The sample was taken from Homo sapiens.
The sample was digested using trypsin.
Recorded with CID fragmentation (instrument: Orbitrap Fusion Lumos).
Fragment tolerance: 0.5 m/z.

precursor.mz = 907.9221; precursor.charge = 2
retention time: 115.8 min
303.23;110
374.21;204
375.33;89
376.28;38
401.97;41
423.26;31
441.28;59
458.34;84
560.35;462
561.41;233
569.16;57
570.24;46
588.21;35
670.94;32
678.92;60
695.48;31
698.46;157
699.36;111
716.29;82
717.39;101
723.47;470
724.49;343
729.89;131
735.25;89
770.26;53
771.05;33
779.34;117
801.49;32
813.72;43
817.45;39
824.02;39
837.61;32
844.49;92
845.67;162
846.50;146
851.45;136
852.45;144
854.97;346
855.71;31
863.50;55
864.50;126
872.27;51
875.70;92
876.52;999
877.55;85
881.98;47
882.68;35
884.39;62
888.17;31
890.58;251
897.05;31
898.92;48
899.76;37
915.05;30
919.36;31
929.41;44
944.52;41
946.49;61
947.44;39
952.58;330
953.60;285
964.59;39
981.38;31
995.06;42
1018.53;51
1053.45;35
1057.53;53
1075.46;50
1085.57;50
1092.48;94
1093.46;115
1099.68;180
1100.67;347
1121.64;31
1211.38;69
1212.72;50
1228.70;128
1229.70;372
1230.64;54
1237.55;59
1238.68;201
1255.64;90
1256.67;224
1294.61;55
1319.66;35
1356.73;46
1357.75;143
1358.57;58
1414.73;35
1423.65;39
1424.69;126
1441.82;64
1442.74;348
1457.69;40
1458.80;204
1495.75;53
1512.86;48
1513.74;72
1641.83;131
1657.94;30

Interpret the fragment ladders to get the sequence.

The neutral mass is 1813.830 Da for the 2+ precursor at m/z 907.9221.

Take water plus a proton (19.018) as the start and read the y series from the C-terminus:
y2 303.23: +284.21 = a gap that may be F + H, or H + M(+15.99), or Q + R (this step gives no order)
y3 374.21: +70.98 = A
y4 560.35: +186.14 = W
y5 723.47: +163.12 = Y
y6 851.45: +127.98 = Q
y7 952.58: +101.13 = T
y8 1099.68: +147.10 = F
y9 1228.70: +129.02 = E
y10 1356.73: +128.03 = Q
y11 1457.69: +100.96 = T
End of the y ladder to MH+: 357.15 = tentatively K(+229.16)

Starting from a proton (1.007), the b series reads from the N-terminus:
b ion 716.29: +715.28 = residues left unassigned
b ion 863.50: +147.21 = F
b ion 964.59: +101.09 = T
b ion 1092.48: +127.89 = Q
b ion 1255.64: +163.16 = Y
b ion 1441.82: +186.18 = W
b ion 1512.86: +71.04 = A
Step from the final b ion to the whole peptide (MH+ - H2O): 283.97 = a gap that may be F + H, or H + M(+15.99), or Q + R (this step gives no order)

Partial sequence: {357.15}TQEFTQYWA{284.21}.

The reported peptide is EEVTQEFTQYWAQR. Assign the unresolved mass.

EEV accounts for the 357.15 gap (calc. 357.154).
QR accounts for the 284.21 gap (calc. 284.160).
The peptide's calculated mass is 1813.827 Da.

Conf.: 99%
Assigned peaks: 303.23 y2, 374.21 y3, 441.28 b4-H2O, 560.35 y4, 678.92 y10(2+), 698.46 b6-H2O, 716.29 b6, 723.47 y5, 851.45 y6, 863.50 b7, 946.49 b8-H2O, 952.58 y7, 964.59 b8, 1075.46 b9-NH3, 1092.48 b9, 1099.68 y8, 1228.70 y9, 1237.55 b10-H2O, 1238.68 b10-NH3, 1255.64 b10, 1356.73 y10, 1423.65 b11-H2O, 1424.69 b11-NH3, 1441.82 b11, 1457.69 y11, 1495.75 b12-NH3, 1512.86 b12